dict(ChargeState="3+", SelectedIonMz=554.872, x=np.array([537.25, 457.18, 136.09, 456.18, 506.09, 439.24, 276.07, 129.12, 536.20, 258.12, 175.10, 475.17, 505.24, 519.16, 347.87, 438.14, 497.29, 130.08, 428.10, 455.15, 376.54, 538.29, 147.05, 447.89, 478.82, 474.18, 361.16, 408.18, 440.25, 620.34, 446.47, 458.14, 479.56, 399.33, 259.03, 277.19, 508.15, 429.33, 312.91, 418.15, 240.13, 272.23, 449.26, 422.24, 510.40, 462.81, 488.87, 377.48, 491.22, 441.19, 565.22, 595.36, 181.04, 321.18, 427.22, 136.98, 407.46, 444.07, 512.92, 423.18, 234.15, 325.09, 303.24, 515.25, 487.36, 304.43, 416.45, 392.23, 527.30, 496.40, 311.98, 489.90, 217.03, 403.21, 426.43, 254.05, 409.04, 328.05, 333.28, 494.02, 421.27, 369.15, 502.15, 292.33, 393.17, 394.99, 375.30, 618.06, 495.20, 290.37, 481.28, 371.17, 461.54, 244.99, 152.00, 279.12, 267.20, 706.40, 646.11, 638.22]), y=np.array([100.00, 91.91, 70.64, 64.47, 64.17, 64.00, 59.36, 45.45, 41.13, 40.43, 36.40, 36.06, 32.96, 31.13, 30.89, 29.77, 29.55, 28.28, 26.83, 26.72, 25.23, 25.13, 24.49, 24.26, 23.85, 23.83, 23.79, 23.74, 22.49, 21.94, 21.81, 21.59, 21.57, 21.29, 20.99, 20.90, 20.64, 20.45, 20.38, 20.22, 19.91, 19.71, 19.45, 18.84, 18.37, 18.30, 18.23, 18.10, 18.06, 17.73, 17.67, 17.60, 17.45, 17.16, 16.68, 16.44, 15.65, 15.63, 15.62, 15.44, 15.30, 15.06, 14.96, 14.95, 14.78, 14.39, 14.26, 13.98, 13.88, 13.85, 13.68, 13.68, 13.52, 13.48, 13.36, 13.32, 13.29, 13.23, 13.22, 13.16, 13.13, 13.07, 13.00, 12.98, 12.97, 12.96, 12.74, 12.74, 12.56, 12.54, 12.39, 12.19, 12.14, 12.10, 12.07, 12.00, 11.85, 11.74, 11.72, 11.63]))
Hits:
- EKTDDTS[Phospho]GEDNDEK	more likely than not
- EKTDDT[Phospho]SGEDNDEK	less likely
The site of the modification is ambiguous.
Source protein: Nuclear receptor corepressor 2 (Ncor2, Q9WU42)
Location: 544-557
Protein's organism: Mus musculus
Fragment ions (best match):
y1-H2O: 129.12
y1: 147.05
b2: 258.12
y2: 276.07
b4-H2O: 456.18
b4: 474.18
y4: 505.24
y10++: 595.36
y5: 620.34

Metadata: The origin of the sample is Mus musculus. Acquisition was done on Orbitrap Fusion Lumos. Fragments were measured at unit resolution, so match them within 0.5 m/z.